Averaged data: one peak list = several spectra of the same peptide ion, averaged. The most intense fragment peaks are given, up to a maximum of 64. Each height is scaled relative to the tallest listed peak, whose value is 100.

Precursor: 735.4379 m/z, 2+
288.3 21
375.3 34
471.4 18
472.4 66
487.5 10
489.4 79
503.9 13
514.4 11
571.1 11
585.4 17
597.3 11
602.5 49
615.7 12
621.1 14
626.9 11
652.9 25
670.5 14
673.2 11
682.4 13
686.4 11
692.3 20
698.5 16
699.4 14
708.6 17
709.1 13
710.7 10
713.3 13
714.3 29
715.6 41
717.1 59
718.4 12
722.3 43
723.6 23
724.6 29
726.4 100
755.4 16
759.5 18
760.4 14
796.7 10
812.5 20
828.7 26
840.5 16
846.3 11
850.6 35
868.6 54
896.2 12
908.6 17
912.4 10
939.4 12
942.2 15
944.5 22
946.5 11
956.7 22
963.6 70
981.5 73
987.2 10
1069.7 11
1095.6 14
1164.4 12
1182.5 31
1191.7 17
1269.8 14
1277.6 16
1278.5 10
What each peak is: 288.3 (y2); 375.3 (y3); 489.4 (y4); 602.5 (y5); 715.6 (y6); 828.7 (y7); 956.7 (y8); 1069.7 (y9); 571.1 (y10++); 1269.8 (y11); 514.4 (b5); 755.4 (b7); 868.6 (b8); 1095.6 (b10); 471.4 (y4-H2O); 585.4 (y5-NH3); 698.5 (y6-NH3); 850.6 (b8-H2O); 963.6 (b9-H2O); 726.4 (precursor-H2O++)
Match: TVEALQLLLNSLR (secure)
Chemical formula: C65H116N18O20 | Bonds covered: 10 of 12 | Protein match: Uncharacterized protein C18B11.11 (SPAC18B11.11, Q09716) | Position in protein: 718-730 | Stretches of unproven order: T1-V2, L12-R13

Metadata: The sample material stems from Schizosaccharomyces pombe. How were the ions fragmented? By CID. Fragment tolerance: 0.5 m/z.